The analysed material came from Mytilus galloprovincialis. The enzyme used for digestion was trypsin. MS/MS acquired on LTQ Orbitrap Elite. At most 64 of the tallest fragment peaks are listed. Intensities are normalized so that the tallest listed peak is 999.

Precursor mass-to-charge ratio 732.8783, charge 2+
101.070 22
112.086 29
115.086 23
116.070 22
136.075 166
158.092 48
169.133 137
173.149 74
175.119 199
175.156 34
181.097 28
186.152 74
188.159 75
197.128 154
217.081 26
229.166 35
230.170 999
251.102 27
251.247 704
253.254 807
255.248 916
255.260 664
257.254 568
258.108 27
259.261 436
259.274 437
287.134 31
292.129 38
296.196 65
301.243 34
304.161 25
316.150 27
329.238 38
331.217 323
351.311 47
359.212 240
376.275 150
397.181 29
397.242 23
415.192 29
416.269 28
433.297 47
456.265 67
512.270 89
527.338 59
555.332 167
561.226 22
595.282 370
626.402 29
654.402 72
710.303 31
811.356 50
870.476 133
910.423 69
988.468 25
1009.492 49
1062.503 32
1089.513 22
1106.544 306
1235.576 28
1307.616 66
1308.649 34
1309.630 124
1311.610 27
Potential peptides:
1. [+229.1629]-EPVVTDYQER (prob. 0.99)
Calculated monoisotopic mass: 1463.7459 Da; Mass error: -2.6 ppm; Intensity explained: 39%; Organism: Mytilus galloprovincialis; Observed mass: 1463.742 Da
Identified fragments: y1 (175.119), y2 (304.161), y4 (595.282), y5 (710.303), y6 (811.356), y7 (910.423), y8 (1009.492), y9 (1106.544), b1 (359.212), b2 (456.265), b3 (555.332), b4 (654.402), b6 (870.476), y1-NH3 (158.092), y2-NH3 (287.134), y3-NH3 (415.192), y6-H2O++ (397.181), y9-NH3 (1089.513), a1 (331.217), a3 (527.338), a4 (626.402), internal PVV (296.196), internal VTD (316.150), internal PVVT (397.242), internal PVVTD (512.270), imm. Q (101.070), imm. R-NH3 (112.086), imm. Y (136.075), tag ion (230.170)